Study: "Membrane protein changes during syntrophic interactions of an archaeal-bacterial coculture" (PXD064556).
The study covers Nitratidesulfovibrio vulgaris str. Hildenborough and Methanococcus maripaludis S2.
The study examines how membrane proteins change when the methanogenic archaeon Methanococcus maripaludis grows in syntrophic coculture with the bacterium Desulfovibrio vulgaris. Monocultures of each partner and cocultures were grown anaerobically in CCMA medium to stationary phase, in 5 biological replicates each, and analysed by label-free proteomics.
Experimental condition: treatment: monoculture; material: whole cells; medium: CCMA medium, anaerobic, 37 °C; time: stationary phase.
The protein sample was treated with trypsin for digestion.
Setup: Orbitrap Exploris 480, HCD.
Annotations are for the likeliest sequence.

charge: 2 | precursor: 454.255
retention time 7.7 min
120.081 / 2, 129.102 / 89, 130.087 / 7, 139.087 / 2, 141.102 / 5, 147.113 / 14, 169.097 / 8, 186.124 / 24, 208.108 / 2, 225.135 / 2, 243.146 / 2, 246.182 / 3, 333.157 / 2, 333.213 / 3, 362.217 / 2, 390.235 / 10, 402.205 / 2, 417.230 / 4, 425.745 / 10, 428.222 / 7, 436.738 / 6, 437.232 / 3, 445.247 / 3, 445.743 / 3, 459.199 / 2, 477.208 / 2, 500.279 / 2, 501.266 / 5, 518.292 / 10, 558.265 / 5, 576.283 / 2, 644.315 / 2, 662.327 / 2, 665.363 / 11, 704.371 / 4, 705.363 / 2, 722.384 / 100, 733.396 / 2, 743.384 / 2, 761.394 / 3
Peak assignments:
147.113  y1 +K
246.182  y2 +V
333.213  y3 +S
390.235  y4 +G
518.292  y5 +Q
665.363  y6 +F
722.384  y7 +G
425.745  y8^2 +K
186.124  b2 +GK
243.146  b3 +G
662.327  b7
761.394  b8 +V
129.102  y1-H2O
130.087  y1-NH3
500.279  y5-H2O
501.266  y5-NH3
704.371  y7-H2O
705.363  y7-NH3
417.230  y8-NH3^2
169.097  b2-NH3
225.135  b3-H2O
558.265  b6-NH3
644.315  b7-H2O
743.384  b8-H2O
733.396  a8
445.247  parent-H2O^2
445.743  parent-NH3^2
333.157  internal GFQ
120.081  imm. F
Rank 1: GKGFQGSVK (99%)
Modified residues: none
Elemental formula: C40H66N12O12
Bond coverage: 8 of 8
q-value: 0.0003
Organism: Methanococcus maripaludis
Precursor neutral mass: 906.495 Da